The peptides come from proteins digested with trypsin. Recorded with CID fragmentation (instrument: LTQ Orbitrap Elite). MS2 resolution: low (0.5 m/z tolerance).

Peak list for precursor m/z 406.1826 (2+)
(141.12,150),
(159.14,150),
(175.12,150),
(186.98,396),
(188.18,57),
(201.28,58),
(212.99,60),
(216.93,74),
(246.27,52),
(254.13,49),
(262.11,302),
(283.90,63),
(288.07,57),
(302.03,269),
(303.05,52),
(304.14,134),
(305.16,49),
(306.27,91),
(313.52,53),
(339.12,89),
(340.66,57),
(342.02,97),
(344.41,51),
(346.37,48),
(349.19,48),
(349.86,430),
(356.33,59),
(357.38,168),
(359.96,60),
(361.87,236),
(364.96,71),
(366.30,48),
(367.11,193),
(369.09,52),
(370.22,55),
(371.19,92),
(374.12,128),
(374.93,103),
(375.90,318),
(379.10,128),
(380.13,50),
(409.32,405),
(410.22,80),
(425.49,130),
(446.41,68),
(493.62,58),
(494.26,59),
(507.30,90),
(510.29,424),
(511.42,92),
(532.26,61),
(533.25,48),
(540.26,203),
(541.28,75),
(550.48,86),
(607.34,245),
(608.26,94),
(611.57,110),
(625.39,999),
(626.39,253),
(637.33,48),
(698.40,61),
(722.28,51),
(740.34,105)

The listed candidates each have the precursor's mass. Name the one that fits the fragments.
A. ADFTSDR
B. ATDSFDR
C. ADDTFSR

Choose C, ADDTFSR.

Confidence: 0.99
Fragment assignments: y5 (625.39) | y4 (510.29) | y3 (409.32) | b2 (186.98) | y2 (262.11) | b3 (302.03) | y5 iso1 (626.39) | y5-H2O (607.34) | y1 (175.12) | a2 (159.14) | y6 (740.34) | y5-H2O iso1 (608.26) | y4 iso1 (511.42) | y3 iso1 (410.22) | b5-H2O (532.26) | y6-H2O (722.28) | b6 (637.33)